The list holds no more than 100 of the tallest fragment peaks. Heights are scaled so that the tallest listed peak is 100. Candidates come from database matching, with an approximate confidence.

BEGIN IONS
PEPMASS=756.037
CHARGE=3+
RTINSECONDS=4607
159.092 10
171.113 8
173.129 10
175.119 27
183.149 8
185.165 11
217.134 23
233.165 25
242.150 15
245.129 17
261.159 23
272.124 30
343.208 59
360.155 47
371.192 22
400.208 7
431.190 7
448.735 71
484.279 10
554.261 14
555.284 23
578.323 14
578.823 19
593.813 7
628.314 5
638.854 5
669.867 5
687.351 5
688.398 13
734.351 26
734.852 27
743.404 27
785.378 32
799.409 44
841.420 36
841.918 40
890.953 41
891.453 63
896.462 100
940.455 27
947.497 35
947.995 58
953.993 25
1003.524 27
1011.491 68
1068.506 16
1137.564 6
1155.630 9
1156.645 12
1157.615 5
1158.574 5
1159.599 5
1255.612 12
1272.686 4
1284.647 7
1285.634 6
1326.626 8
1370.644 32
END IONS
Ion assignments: 175.119 [y1 +R]; 343.208 [y3 +PA]; 555.284 [y5 +PD]; 799.409 [y7 +PF]; 400.208 [y7^2]; 896.462 [y8 +P]; 448.735 [y8^2]; 940.455 [b8]; 1011.491 [b9 +A]; 1255.612 [b11 +PF]; 628.314 [b11^2]; 1370.644 [b12 +D]; 734.351 [b13^2 +P]; 171.113 [a2]; 360.155 [int(PFD)]; 431.190 [int(APFD)]; 554.261 [int(PFDPP)]; 734.852 [b13^2 13C]
Proposed peptides:
- TPRPELDMAPFDPPFPDPAR - 0.90
PTMs: none
Calculated monoisotopic mass: 2265.0888 Da
Explained intensity: 45%
Protein: Zinc finger protein 710 (Znf710, Q3U288)
Taxon: Mus musculus

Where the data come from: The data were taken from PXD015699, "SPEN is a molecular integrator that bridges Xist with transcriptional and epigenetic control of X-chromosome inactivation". The sample analysed here came from Mus musculus. Sample conditions: material: nuclear extract; extract: GFP-trap immunoprecipitate. The proteins underwent trypsin digestion. The fragmentation method was HCD, and the measurements were made on Q Exactive HF-X.